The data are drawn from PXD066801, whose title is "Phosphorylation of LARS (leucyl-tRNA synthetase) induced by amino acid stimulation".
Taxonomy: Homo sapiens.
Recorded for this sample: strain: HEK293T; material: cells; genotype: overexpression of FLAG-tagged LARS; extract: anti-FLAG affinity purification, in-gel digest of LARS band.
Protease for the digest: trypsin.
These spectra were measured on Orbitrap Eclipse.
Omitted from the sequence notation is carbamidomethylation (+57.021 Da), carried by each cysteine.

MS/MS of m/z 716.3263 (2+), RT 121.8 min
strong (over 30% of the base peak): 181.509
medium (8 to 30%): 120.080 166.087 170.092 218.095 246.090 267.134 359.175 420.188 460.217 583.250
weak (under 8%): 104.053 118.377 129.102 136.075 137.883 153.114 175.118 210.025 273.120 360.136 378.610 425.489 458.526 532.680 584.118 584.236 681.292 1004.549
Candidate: NMLTEELYGNTF (probable, 85%) or something else (unlikely, 15%)
Calculated mass: 1430.6388 Da
Intensity explained: 45%
Backbone bonds with an ion: 5 of 11
Organism: Homo sapiens
Neutral mass: 1430.638 Da
Specificity: one end was not made by the enzyme
Annotation: 246.090 b2+ | 218.095 a2+ | 120.080 immonium F | 166.087 y1+ | 359.175 b3+ | 267.134 y2+ | 420.188 y4-H2O+ | 583.250 y5-H2O+ | 460.217 b4+ | 273.120 int GNT | 136.075 immonium Y | 584.236 y5-NH3+ | 104.053 immonium M